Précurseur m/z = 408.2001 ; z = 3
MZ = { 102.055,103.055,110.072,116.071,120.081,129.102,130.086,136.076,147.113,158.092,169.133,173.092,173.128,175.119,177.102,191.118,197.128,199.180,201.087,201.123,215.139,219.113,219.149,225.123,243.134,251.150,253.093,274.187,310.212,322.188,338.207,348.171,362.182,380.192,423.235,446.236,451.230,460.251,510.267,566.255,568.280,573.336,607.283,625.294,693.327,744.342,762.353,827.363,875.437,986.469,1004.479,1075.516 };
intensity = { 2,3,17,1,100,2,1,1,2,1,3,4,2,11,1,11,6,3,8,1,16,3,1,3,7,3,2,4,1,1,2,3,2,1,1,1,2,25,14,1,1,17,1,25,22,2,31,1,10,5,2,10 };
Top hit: FAELHDTSFR
Confidence: 0.99
Could also be: -
Modified residues: none
Calculated monoisotopic mass: 1221.5778 Da
Error: +0.5 ppm
Explained intensity: 73%
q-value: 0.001
Precursor neutral mass: 1221.578 Da
Order not shown by the fragments: T7-S8
Peak assignments: imm(E) (102.055); imm(H) (110.072); imm(F) (120.081); y1-NH3 (158.092); internal AE-CO (173.092); y1 (175.119); a2 (191.118); internal AE (201.087); internal EL-CO (215.139); b2 (219.113); internal EL-H2O (225.123); internal EL (243.134); internal LH (251.150); internal HD (253.093); y2 (322.188); internal ELH-H2O (362.182); internal ELH (380.192); internal AELH (451.230); y4 (510.267); y5-H2O (607.283); y5 (625.294); y6-H2O (744.342); y6 (762.353); y7 (875.437); y8-H2O (986.469); y8 (1004.479); y9 (1075.516)

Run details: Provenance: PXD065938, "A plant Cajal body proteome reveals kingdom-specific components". Origin (species): Nicotiana benthamiana. Recorded for this sample: material: leaf; extract: streptavidin-enriched biotinylated proteins; treatment: biotin labelling; method: Q Exactive HF, top7; pooled peak list. Protease used: trypsin. The peak lists were processed by MaxQuant, which moves fragments of known charge to their 1+ m/z.